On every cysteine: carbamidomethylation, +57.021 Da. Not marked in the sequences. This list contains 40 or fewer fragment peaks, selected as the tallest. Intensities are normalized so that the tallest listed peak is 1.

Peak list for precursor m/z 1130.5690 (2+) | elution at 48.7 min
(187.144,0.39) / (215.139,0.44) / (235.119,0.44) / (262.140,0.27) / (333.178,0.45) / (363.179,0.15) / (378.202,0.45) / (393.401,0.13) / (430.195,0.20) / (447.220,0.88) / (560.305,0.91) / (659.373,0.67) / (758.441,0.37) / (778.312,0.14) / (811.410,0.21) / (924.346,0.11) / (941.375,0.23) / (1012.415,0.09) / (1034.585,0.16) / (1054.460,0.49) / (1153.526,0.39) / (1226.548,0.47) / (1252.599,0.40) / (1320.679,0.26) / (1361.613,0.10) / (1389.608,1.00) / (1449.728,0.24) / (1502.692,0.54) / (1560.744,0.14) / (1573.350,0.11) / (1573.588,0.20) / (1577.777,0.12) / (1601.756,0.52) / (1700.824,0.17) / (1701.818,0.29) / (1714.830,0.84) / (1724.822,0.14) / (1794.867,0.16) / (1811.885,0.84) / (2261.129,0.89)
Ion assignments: y2 +DK 262.140, y3 +A 333.178, y4 +N 447.220, y5 +I 560.305, y6 +V 659.373, y7 +V 758.441, y9 +YI 1034.585, y12 +NGD 1320.679, y13 +E 1449.728, y14 +Q 1577.777, y15 +H 1714.830, y16 +P 1811.885, b2 +TI 215.139, b3 +Y 378.202, b7 811.410, b11 1226.548, b12 +Y 1389.608, b13 +I 1502.692, b14 +V 1601.756, b15 +V 1700.824, y4-NH3 430.195, y14-NH3 1560.744, y16-NH3 1794.867, a2 187.144, a12 1361.613, internal PH 235.119, internal PHQ 363.179, b15 M+1 1701.818
Peptide: TIYAPHQENGDYIVVINADK
Estimated confidence: near certain, 99%
PTMs: none | Calculated monoisotopic mass: 2259.1172 Da | Mass error: +2.8 ppm | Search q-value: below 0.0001 | From protein: Large ribosomal subunit protein uL13 (rplM, A0A0B7GQB7) | Position in protein: 42-61 | Measured neutral mass: 2259.123 Da | Order taken from the database: T1-I2, N9-D11, D19-K20

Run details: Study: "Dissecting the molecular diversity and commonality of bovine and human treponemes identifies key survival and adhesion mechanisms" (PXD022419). Recorded for this sample: organism: Treponema phagedenis; material: cell pellet. Peptides were generated by digestion with trypsin. Measurements were performed with Q Exactive as the instrument.